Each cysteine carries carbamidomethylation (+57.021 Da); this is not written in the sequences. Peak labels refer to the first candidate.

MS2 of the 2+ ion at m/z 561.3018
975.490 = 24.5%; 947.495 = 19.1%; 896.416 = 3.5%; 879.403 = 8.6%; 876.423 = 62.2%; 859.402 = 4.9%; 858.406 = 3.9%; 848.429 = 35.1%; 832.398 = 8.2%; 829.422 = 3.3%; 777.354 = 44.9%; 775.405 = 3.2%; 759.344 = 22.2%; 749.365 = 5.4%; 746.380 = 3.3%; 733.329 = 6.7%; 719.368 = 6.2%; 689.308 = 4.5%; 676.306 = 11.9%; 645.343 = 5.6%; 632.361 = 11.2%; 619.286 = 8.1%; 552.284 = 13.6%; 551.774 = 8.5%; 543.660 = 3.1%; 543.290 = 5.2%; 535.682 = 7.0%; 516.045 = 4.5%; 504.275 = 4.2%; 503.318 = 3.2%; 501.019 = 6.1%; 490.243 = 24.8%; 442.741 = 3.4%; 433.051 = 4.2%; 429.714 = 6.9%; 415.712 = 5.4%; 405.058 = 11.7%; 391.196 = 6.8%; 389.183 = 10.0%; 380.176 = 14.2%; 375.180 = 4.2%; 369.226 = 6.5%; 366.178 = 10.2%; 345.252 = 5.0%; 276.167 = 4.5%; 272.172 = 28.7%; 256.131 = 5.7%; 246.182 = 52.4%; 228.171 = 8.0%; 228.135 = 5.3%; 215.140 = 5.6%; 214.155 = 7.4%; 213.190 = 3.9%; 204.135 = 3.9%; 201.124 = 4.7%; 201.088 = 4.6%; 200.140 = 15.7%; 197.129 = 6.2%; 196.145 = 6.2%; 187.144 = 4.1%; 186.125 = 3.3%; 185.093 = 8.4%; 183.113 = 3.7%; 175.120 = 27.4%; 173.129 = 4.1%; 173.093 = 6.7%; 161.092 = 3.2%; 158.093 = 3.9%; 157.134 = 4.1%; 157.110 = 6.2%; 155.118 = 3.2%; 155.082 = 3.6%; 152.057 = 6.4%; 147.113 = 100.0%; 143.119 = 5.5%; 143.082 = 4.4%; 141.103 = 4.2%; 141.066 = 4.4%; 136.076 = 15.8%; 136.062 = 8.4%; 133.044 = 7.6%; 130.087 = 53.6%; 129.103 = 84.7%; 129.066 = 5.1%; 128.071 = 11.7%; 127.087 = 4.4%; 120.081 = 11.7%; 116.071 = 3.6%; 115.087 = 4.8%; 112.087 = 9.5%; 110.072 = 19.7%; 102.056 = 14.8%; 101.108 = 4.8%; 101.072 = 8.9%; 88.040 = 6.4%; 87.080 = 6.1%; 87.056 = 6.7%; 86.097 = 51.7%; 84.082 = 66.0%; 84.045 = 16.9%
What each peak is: 147.11 -> y1+ +K | 246.18 -> y2+ +V | 345.25 -> y3+ +V | 503.32 -> y5+ +GT | 632.36 -> y6+ +E | 490.24 -> b4+ | 619.29 -> b5+ +E | 676.31 -> b6+ +G | 777.35 -> b7+ +T | 389.18 -> b7++ | 876.42 -> b8+ +V | 975.49 -> b9+ +V | 129.10 -> y1-H2O+ | 130.09 -> y1-NH3+ | 228.17 -> y2-H2O+ | 947.50 -> y9-H2O+ | 759.34 -> b7-H2O+ | 380.18 -> b7-H2O++ | 858.41 -> b8-H2O+ | 859.40 -> b8-NH3+ | 429.71 -> b8-H2O++ | 749.37 -> a7+ | 848.43 -> a8+ | 84.05 -> E-H2O immonium | 84.08 -> K-NH3 immonium | 88.04 -> D immonium | 101.11 -> K immonium | 102.06 -> E immonium | 112.09 -> R-NH3 immonium | 120.08 -> F immonium
Proposed peptide: RFADEGTVVK
Posterior probability: 0.99
PTMs: none
Elemental formula: C49H80N14O16
Matched intensity: 59%
Source protein: Putative E3 ubiquitin-protein ligase UBR7 (UBR7, Q8N806)
Protein positions: 389-398
Residues whose order the peaks leave open: R1-D4

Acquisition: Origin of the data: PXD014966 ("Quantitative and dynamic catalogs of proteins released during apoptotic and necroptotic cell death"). This sample is of Homo sapiens origin. Recorded for this sample: time: 7 h; method: label-free. The protein sample was treated with trypsin for digestion. These are HCD spectra.